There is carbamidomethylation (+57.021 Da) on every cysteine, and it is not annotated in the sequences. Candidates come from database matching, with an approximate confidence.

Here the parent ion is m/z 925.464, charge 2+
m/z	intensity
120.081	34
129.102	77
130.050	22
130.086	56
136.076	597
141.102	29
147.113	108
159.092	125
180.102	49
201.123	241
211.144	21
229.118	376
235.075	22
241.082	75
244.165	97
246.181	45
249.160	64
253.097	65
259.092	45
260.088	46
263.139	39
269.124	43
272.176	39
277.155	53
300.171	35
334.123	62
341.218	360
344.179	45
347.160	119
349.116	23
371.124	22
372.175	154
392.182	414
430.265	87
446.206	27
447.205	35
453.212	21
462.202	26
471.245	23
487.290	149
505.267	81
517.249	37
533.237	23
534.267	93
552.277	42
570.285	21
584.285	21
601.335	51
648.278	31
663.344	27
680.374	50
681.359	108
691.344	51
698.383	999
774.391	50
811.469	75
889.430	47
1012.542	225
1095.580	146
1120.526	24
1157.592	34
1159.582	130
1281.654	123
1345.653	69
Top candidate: DLYLWM[+15.9949]SNIPNGPSVK [confident]
PTMs: oxidation on M6 | Theoretical neutral mass: 1848.9080 Da | Cleavages seen: 12 of 15 | Residues the ladder does not order: D1-L2, S7-N8, P13-S14
Peak annotations: [(147.113, "y(1)"), (246.181, "y(2)"), (430.265, "y(4)"), (487.290, "y(5)"), (601.335, "y(6)"), (698.383, "y(7)"), (811.469, "y(8)"), (1012.542, "y(10)"), (1159.582, "y(11)"), (1345.653, "y(12)"), (229.118, "b(2)"), (392.182, "b(3)"), (505.267, "b(4)"), (691.344, "b(5)"), (129.102, "y(1)-H2O"), (130.086, "y(1)-NH3"), (680.374, "y(7)-H2O"), (681.359, "y(7)-NH3"), (1095.580, "y(11)-CH4SO"), (1281.654, "y(12)-CH4SO"), (201.123, "a(2)"), (211.144, "IP internal"), (235.075, "M[+15.9949]S internal"), (249.160, "LY-CO internal"), (269.124, "PNG internal"), (272.176, "LW-CO internal"), (277.155, "LY internal"), (300.171, "LW internal"), (334.123, "WM[+15.9949] internal"), (349.116, "M[+15.9949]SN internal"), (447.205, "LWM[+15.9949] internal"), (453.212, "PNGPS internal"), (462.202, "M[+15.9949]SNI internal"), (552.277, "PNGPSV internal"), (136.076, "imm. Y"), (159.092, "imm. W")]

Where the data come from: Species listed for the study: Spodoptera frugiperda and Trichoplusia ni. Conditions of this sample: strain: Sf21; material: cells; extract: tryptic peptides, high pH reversed-phase prefractionated; method: MaxQuant Andromeda peak list, HCD FTMS. The protease used was trypsin. Processing: isotope clusters collapsed and converted to charge 1; other peaks left as measured.